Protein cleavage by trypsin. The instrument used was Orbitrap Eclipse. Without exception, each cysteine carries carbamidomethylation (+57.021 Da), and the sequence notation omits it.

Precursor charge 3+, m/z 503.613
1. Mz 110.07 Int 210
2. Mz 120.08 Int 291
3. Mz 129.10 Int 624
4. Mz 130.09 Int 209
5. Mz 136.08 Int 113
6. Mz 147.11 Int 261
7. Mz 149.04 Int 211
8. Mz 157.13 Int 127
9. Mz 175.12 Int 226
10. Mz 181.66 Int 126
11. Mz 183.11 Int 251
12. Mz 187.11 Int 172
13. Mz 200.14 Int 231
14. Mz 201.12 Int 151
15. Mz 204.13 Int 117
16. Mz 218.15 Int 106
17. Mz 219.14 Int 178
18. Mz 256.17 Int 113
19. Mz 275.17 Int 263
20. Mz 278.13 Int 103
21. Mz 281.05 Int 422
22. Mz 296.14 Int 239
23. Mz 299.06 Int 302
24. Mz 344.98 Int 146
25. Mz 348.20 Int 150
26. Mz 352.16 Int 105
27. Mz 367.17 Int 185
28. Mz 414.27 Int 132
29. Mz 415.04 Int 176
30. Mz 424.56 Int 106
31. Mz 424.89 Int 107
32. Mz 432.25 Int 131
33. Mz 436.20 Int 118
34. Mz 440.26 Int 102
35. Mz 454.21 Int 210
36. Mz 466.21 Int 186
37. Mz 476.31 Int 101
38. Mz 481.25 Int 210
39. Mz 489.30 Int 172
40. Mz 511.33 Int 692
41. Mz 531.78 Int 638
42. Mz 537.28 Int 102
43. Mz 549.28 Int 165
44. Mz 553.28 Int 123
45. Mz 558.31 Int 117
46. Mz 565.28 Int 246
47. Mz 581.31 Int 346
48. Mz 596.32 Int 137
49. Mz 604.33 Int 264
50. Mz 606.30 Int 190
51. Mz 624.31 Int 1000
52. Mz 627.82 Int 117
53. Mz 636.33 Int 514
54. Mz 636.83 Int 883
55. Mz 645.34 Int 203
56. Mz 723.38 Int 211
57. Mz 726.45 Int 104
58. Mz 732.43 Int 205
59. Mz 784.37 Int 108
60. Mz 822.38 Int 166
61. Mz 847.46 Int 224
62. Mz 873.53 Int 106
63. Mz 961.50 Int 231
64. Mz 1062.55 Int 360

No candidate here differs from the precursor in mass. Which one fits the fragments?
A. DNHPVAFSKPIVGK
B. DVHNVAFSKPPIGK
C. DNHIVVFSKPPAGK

B fits best.

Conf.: near certain
Peak assignments: [(110.07, "immonium H"), (120.08, "immonium F"), (129.10, "y1-H2O"), (130.09, "y1-NH3"), (147.11, "y1"), (187.11, "a2"), (204.13, "y2"), (256.17, "y5^2"), (352.16, "b3"), (414.27, "y4"), (432.25, "y12^3"), (466.21, "b4"), (511.33, "y5"), (565.28, "b5"), (726.45, "y7"), (873.53, "y8")]